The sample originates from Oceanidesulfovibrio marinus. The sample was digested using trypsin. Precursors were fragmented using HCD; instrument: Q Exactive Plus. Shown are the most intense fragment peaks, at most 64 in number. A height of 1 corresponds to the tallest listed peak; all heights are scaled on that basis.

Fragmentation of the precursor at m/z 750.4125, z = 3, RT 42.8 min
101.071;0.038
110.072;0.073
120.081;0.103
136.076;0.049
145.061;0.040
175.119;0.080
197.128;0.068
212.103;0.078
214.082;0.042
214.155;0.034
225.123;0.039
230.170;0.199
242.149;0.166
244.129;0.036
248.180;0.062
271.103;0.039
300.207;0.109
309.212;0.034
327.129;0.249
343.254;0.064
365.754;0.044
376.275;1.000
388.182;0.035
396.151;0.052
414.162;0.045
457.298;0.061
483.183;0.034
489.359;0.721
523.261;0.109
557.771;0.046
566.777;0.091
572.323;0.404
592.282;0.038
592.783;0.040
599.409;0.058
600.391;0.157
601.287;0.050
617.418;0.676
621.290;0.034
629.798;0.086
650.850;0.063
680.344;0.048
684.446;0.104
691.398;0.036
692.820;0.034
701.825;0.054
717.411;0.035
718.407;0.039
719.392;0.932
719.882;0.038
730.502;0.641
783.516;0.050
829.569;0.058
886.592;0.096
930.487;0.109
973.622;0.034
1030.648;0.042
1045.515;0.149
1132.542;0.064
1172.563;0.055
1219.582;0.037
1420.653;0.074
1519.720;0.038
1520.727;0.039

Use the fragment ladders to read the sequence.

The precursor's neutral mass is 2248.216 Da, given m/z 750.4125 and charge 3+.

y-ion series, C-terminus onward, starting at 19.018 (water plus a proton):
y1 376.275: +357.257 = K(+229.16)
y2 489.359: +113.084 = L/I
y3 617.418: +128.059 = Q
y4 730.502: +113.084 = L/I
y5 829.569: +99.067 = V
y6 886.592: +57.023 = G
y7 973.622: +87.030 = S
y8 1030.648: +57.026 = G
Last y ion to MH+: 1218.57 = a stretch that the mass alone does not identify

The b series goes from the N-terminus, and its starting value is a proton (1.007):
b1 343.254: +342.247 = L/I with the terminal +229.16
b2 457.298: +114.044 = N
b3 572.323: +115.025 = D
b4 719.392: +147.069 = F
b6 930.487: +211.095 = a gap that may be N + P (this step gives no order)
b7 1045.515: +115.028 = D
b8 1132.542: +87.027 = S
b9 1219.582: +87.040 = S
b 1420.653: +201.071 = a gap that may be N + S (this step gives no order)
b 1519.720: +99.067 = V

Combined: (tmt)-LNDF[211.095 Da]DSSGSGVLQLK(tmt). These steps give only the mass of each gap. Mass does not tell L from I, so L stands for either.

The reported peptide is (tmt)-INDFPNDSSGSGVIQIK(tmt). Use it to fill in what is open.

The gap of 211.095 is PN, calculated 211.096.
Its calculated mass is 2248.211 Da, and the precursor gives 2248.216.

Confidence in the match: 99%
Marked peaks:
  101.071 Imm-Q
  120.081 Imm-F
  145.061 internal-SG
  212.103 internal-PN
  214.155 internal-IQ-CO
  230.170 intact tag
  242.149 internal-IQ
  244.129 internal-SGV
  309.212 y3^2+
  327.129 internal-PND
  343.254 b1
  365.754 y4^2+
  376.275 y1
  414.162 internal-PNDS
  457.298 b2
  489.359 y2
  572.323 b3
  599.409 y3-H2O
  600.391 y3-NH3
  617.418 y3
  691.398 a4
  719.392 b4
  730.502 y4
  829.569 y5
  886.592 y6
  930.487 b6
  973.622 y7
  1030.648 y8
  1045.515 b7
  1132.542 b8
  1219.582 b9
  1420.653 b12
  1519.720 b13
  1520.727 b13 13C